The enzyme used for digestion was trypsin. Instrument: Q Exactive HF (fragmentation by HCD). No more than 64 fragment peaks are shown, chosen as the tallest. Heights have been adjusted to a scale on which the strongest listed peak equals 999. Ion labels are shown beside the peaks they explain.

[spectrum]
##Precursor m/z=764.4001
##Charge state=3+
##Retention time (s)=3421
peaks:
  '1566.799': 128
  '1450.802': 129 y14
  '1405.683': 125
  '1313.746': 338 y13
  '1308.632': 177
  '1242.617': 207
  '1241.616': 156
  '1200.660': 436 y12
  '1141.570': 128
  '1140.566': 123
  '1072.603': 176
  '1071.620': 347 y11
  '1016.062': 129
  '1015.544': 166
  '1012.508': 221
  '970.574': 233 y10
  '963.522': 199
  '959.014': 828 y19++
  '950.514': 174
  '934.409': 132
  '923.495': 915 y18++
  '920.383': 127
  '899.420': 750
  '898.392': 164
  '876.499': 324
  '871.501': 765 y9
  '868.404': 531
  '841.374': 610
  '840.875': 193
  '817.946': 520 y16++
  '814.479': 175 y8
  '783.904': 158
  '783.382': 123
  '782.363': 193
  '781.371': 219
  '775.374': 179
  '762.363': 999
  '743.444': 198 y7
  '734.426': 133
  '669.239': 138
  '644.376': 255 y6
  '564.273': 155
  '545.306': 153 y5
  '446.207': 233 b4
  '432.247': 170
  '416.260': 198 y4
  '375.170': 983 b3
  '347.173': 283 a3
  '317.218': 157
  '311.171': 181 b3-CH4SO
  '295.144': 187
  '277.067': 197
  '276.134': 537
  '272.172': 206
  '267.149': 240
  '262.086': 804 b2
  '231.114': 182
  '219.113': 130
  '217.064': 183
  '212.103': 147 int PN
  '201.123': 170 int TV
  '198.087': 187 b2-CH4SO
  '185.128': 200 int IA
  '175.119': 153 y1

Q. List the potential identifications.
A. M[Oxidation]NIAPNPSHLETVGAVVEGIAR, 0.99

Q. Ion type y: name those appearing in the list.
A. y1, y4, y5, y6, y7, y8, y9, y10, y11, y12, y13, y14, y16, y18 and y19.